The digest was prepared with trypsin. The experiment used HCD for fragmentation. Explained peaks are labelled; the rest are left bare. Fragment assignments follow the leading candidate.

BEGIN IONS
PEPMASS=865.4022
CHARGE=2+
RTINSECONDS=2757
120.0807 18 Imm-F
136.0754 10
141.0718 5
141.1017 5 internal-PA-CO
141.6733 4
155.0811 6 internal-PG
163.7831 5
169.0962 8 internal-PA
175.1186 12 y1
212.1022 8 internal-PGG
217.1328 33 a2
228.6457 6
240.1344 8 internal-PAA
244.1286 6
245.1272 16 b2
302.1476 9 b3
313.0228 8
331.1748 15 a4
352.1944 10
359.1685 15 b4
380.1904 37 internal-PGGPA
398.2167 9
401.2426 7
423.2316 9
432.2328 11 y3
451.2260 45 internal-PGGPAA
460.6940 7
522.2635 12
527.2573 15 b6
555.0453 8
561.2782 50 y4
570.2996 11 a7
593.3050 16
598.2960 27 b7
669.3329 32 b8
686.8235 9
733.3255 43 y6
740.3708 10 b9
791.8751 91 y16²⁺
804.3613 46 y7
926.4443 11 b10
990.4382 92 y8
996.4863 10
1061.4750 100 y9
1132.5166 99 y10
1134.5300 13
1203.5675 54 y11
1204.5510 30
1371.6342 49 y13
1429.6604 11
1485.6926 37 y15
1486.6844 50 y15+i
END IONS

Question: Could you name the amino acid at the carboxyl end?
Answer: Arginine, symbol R.

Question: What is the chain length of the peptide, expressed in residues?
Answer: Residue count: 17.

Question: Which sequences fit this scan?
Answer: FPGGPAAAAWAGDEAWR, 90%

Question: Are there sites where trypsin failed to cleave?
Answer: No, none.

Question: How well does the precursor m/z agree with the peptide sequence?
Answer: m/z calculated: 865.4077. Resulting error: -6.4 ppm.

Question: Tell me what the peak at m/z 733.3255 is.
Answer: m/z: 733.3255 | Ion: y6 | Description: the last 6 residues (GDEAWR), charge 1+